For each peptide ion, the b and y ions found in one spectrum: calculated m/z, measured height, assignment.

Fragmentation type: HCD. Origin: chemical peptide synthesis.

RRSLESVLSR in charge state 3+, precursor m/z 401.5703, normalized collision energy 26
803.462[10] y7
690.378[10] y6
561.336[80] y5
523.801[40] y9^2+
514.796[40] b9^2+
474.303[40] y4
471.280[50] b8^2+
414.738[20] b7^2+
402.235[1000] y7^2+
375.235[120] y3
365.204[20] b6^2+
321.688[60] b5^2+
262.151[40] y2
175.119[60] y1
157.108[10] b2^2+

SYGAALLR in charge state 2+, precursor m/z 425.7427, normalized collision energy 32
763.446[20] y7
600.383[1000] y6
543.361[90] y5
472.324[120] y4
401.287[40] y3
308.124[60] b3
288.203[20] y2
251.103[80] b2
175.119[90] y1

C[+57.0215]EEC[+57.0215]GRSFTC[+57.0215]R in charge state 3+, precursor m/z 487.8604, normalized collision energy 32
670.298[80] y5
651.272[540] y10^2+
586.750[1000] y9^2+
583.266[50] y4
522.229[450] y8^2+
442.214[250] y7^2+
436.197[100] y3
419.123[30] b3
413.703[20] y6^2+
335.150[30] y2
290.081[90] b2
175.119[90] y1